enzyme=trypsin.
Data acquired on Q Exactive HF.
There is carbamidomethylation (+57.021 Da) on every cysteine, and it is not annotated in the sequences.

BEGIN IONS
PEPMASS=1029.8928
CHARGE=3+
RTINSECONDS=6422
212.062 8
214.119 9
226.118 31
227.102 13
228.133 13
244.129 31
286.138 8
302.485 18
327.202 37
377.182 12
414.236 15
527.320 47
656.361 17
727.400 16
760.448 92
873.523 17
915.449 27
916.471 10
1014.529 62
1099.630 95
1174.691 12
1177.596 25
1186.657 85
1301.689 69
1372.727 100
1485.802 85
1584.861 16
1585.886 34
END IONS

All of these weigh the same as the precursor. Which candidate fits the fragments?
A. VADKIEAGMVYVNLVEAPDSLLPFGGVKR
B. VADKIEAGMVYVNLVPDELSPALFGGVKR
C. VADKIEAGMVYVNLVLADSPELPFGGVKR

Option C. b and y ions with a match: 12 for A, 10 for B and 16 for C.

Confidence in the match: near certain, 99%
Identified fragments: y7 760.448; y8 873.523; y10 1099.630; y11 1186.657; y12 1301.689; y13 1372.727; y14 1485.802; y15 1584.861; b3 286.138; b4 414.236; b5 527.320; b6 656.361; b7 727.400; b9 915.449; b10 1014.529; b11 1177.596; internal-VN 214.119; internal-PE 227.102; internal-NL 228.133; internal-DK 244.129; internal-VNL 327.202; internal-YVN 377.182